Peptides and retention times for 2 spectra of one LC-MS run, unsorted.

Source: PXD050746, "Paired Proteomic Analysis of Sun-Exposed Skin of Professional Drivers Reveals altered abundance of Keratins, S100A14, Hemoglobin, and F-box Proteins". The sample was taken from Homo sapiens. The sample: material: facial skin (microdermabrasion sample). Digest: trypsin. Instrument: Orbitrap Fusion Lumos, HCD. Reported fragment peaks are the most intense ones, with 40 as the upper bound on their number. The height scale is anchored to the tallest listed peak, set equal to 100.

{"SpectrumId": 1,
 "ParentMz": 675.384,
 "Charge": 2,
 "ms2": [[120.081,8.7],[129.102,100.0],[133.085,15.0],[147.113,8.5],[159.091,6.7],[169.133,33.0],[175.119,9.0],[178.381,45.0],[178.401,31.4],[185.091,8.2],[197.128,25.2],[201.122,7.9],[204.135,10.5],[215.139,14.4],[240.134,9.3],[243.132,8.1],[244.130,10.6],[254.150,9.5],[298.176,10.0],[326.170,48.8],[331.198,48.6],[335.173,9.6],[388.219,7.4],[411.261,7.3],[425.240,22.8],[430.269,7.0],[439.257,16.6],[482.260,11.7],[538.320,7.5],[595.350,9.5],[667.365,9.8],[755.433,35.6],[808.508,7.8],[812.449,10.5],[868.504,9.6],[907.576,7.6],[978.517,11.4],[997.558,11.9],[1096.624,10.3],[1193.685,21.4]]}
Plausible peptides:
- [Carbamidomethyl]-VPVELPVEVPSK | high
Peak assignments: 129.102 [a1], 326.170 [internal PVE], 331.198 [y3], 755.433 [y7], 169.133 [internal PV-CO], 197.128 [internal PV], 425.240 [internal PVEV], 1193.685 [y11], 439.257 [internal PVEL], 215.139 [internal EL-CO], 997.558 [y9], 482.260 [b4], 1096.624 [y10], 868.504 [y8], 254.150 [b2], 595.350 [b5], 147.113 [y1], 185.091 [internal PS], 243.132 [internal EL], 430.269 [y4]
RT: 55.8 min

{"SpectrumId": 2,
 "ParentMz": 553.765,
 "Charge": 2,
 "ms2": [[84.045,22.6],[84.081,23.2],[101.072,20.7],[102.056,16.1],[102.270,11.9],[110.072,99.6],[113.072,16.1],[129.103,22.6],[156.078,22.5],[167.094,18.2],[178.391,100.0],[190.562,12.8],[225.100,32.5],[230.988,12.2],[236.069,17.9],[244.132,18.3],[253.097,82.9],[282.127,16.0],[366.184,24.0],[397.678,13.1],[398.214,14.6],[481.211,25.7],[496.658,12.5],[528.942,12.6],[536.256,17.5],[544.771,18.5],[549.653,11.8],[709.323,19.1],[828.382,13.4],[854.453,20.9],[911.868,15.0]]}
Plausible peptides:
- DHLDIDHNK | high
Peak assignments: 110.072 [immonium H], 253.097 [b2], 225.100 [a2], 481.211 [b4], 366.184 [b3], 84.081 [immonium K-NH3], 129.103 [y1-H2O], 854.453 [y7], 709.323 [b6], 544.771 [precursor-H2O++], 244.132 [y2-NH3], 398.214 [y3], 828.382 [b7-H2O]
RT: 12.0 min